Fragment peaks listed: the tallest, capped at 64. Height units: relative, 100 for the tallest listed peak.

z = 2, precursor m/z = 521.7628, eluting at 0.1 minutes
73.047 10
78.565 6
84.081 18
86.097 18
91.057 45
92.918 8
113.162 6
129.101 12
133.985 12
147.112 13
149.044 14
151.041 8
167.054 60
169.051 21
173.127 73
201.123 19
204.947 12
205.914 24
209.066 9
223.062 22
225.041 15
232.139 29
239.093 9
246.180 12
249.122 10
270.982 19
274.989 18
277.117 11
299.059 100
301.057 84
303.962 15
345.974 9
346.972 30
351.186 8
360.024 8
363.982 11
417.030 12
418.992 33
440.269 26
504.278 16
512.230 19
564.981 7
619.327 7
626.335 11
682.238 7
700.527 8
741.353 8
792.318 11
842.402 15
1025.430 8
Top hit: SLTDADHRK
Confidence: almost certain
Also possible: none
Calculated mass: 1041.5203 Da
Precursor error: -8.9 ppm
Cleavages seen: 5 of 8
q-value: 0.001
Protein match: ATP synthase subunit b (atpF, A0A0K2GI75)
Position in protein: 145-153
Residues the ladder does not order: S1-L2, A5-D6, H7-R8
What each peak is:
m/z 147.112: y1
m/z 440.269: y3
m/z 626.335: y5
m/z 741.353: y6
m/z 842.402: y7
m/z 201.123: b2
m/z 129.101: y1-H2O
m/z 173.127: a2
m/z 84.081: K-NH3 immonium
m/z 86.097: L/I immonium

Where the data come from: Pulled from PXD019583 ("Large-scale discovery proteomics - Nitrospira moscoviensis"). The sample material stems from Nitrospira moscoviensis. Digestion of the proteins employed trypsin. The spectra were recorded on Q Exactive.